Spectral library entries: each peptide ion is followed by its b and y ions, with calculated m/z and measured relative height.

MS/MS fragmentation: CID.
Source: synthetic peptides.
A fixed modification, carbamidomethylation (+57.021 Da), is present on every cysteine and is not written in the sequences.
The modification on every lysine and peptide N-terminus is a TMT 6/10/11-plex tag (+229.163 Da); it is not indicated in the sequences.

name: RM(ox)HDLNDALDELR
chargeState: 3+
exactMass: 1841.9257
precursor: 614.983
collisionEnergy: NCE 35
peaks:
  288.203: 55  # y2
  393.200: 27  # b4++
  417.246: 27  # y3
  473.235: 9  # y8++
  529.777: 9  # y9++
  532.273: 45  # y4
  564.277: 73  # b7++
  587.291: 9  # y10++
  599.795: 45  # b8++
  656.337: 9  # b9++
  713.851: 45  # b10++
  716.394: 36  # y6
  778.372: 100  # b11++
  834.914: 18  # b12++
  1058.548: 18  # y9

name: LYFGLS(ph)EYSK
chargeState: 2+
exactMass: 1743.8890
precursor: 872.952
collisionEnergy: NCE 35
peaks:
  343.254: 68  # b1
  376.276: 86  # y1
  461.710: 12  # y5++
  463.308: 44  # y2
  506.318: 90  # b2
  518.252: 3  # y6++
  546.762: 10  # y7++
  620.297: 5  # y8++
  626.371: 74  # y3
  653.386: 67  # b3
  701.828: 27  # y9++
  710.407: 27  # b4
  755.414: 100  # y4
  922.412: 19  # y5
  1035.496: 5  # y6
  1092.518: 37  # y7
  1119.532: 15  # b7
  1239.586: 43  # y8
  1282.596: 13  # b8
  1369.628: 9  # b9
  1402.649: 30  # y9

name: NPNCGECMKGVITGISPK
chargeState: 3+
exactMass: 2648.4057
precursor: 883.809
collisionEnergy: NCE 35
peaks:
  344.213: 26  # b1
  376.276: 34  # y1
  416.260: 1  # y6++
  441.266: 3  # b2
  472.803: 7  # y7++
  473.328: 66  # y2
  522.337: 7  # y8++
  555.309: 5  # b3
  560.361: 37  # y3
  673.445: 10  # y4
  715.339: 8  # b4
  729.476: 12  # y10++
  730.466: 31  # y5
  772.361: 4  # b5
  775.370: 37  # b9++
  794.997: 11  # y11++
  803.881: 43  # b10++
  831.514: 96  # y6
  853.415: 100  # b11++
  901.404: 14  # b6
  909.957: 57  # b12++
  939.533: 7  # y13++
  944.598: 33  # y7
  960.481: 31  # b13++
  968.044: 13  # y14++
  988.991: 38  # b14++
  1043.666: 14  # y8
  1045.533: 40  # b15++
  1048.059: 7  # y15++
  1061.434: 4  # b7
  1089.050: 50  # b16++
  1100.688: 18  # y9
  1105.081: 8  # y16++
  1137.576: 6  # b17++
  1153.607: 96  # y17++
  1192.475: 6  # b8
  1457.946: 2  # y10
  1549.733: 2  # b9
  1749.017: 2  # y12

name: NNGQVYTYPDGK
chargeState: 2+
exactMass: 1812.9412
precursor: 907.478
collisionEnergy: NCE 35
peaks:
  344.213: 4  # b1
  376.276: 3  # y1
  433.297: 100  # y2
  458.256: 5  # b2
  515.278: 5  # b3
  548.324: 2  # y3
  643.336: 27  # b4
  645.377: 59  # y4
  742.405: 38  # b5
  808.440: 20  # y5
  1006.516: 20  # b7
  1072.551: 26  # y7
  1169.579: 26  # b8
  1171.620: 14  # y8
  1299.678: 2  # y9
  1356.700: 4  # y10
  1381.659: 64  # b10
  1438.680: 2  # b11
  1470.743: 3  # y11

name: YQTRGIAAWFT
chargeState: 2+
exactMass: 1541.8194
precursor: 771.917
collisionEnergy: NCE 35
peaks:
  267.134: 2  # y2
  393.234: 4  # b1
  418.235: 3  # b5++
  461.251: 5  # y8++
  474.777: 4  # b6++
  510.295: 8  # b7++
  521.292: 4  # b2
  545.814: 37  # b8++
  595.287: 2  # y5
  622.340: 2  # b3
  638.854: 100  # b9++
  712.388: 86  # b10++
  778.441: 2  # b4
  921.494: 3  # y8
  948.546: 5  # b6
  1019.584: 6  # b7
  1022.542: 4  # y9
  1090.621: 20  # b8
  1150.600: 6  # y10
  1276.700: 12  # b9

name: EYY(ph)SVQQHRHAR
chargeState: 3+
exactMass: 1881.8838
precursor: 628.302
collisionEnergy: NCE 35
peaks:
  175.119: 1  # y1
  246.156: 15  # y2
  270.162: 10  # y4++
  338.691: 31  # y5++
  359.213: 23  # b1
  383.215: 64  # y3
  402.720: 36  # y6++
  466.750: 38  # y7++
  516.284: 19  # y8++
  522.276: 27  # b2
  539.316: 18  # y4
  559.800: 15  # y9++
  672.795: 12  # b8++
  676.375: 9  # y5
  681.315: 21  # y10++
  750.845: 87  # b9++
  762.846: 30  # y11++
  765.306: 13  # b3
  804.434: 7  # y6
  819.375: 79  # b10++
  852.338: 18  # b4
  854.893: 100  # b11++
  932.492: 3  # y7
  951.406: 23  # b5
  1079.465: 29  # b6
  1207.523: 15  # b7
  1344.582: 5  # b8
  1361.622: 2  # y10

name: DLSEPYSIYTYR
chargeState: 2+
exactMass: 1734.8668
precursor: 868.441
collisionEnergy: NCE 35
peaks:
  338.182: 1  # y2
  345.197: 35  # b1
  439.230: 4  # y3
  458.281: 16  # b2
  545.313: 24  # b3
  602.293: 10  # y4
  674.356: 73  # b4
  715.377: 5  # y5
  771.409: 3  # b5
  802.409: 10  # y6
  934.472: 8  # b6
  965.473: 2  # y7
  1021.504: 11  # b7
  1062.526: 100  # y8
  1134.588: 14  # b8
  1191.568: 16  # y9
  1278.600: 27  # y10
  1297.651: 11  # b9
  1391.684: 29  # y11
  1398.699: 4  # b10
  1561.762: 4  # b11

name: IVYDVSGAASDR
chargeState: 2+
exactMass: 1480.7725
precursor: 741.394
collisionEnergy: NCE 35
peaks:
  343.254: 38  # b1
  442.323: 25  # b2
  448.215: 4  # y4
  519.252: 2  # y5
  570.270: 2  # y11++
  576.274: 27  # y6
  605.386: 12  # b3
  663.306: 23  # y7
  720.413: 100  # b4
  762.374: 98  # y8
  819.481: 17  # b5
  877.401: 17  # y9
  906.513: 12  # b6
  963.535: 10  # b7
  1034.572: 15  # b8
  1040.464: 38  # y10
  1105.609: 10  # b9
  1139.533: 58  # y11
  1192.641: 4  # b10
  1307.668: 42  # b11

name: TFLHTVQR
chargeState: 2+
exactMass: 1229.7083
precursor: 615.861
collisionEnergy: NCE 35
peaks:
  175.119: 10  # y1
  252.150: 2  # y4++
  303.178: 20  # y2
  320.680: 3  # y5++
  331.218: 41  # b1
  364.718: 16  # b4++
  377.222: 1  # y6++
  402.246: 13  # y3
  415.242: 57  # b5++
  450.756: 19  # y7++
  464.776: 18  # b6++
  478.286: 60  # b2
  503.294: 38  # y4
  528.806: 48  # b7++
  591.370: 86  # b3
  640.353: 66  # y5
  728.429: 51  # b4
  753.437: 61  # y6
  829.477: 36  # b5
  900.505: 100  # y7
  928.545: 34  # b6
  1056.604: 53  # b7

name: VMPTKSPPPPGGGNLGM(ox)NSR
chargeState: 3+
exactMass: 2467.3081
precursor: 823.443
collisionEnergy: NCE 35
peaks:
  329.239: 3  # b1
  376.194: 1  # y3
  460.279: 2  # b2
  508.322: 3  # b5++
  538.251: 2  # y11++
  551.838: 12  # b6++
  586.777: 4  # y12++
  600.365: 2  # b7++
  635.304: 4  # y13++
  648.891: 2  # b8++
  683.830: 10  # y14++
  774.455: 2  # b11++
  802.965: 100  # b12++
  905.975: 2  # y16++
  956.499: 2  # y17++
  973.550: 3  # b16++
  1005.025: 4  # y18++
  1015.637: 2  # b5
  1070.546: 5  # y19++
  1075.495: 3  # y11
  1102.669: 7  # b6
  1104.089: 3  # b18++
  1147.605: 2  # b19++
  1172.548: 4  # y12
  1269.600: 3  # y13
  1366.653: 2  # y14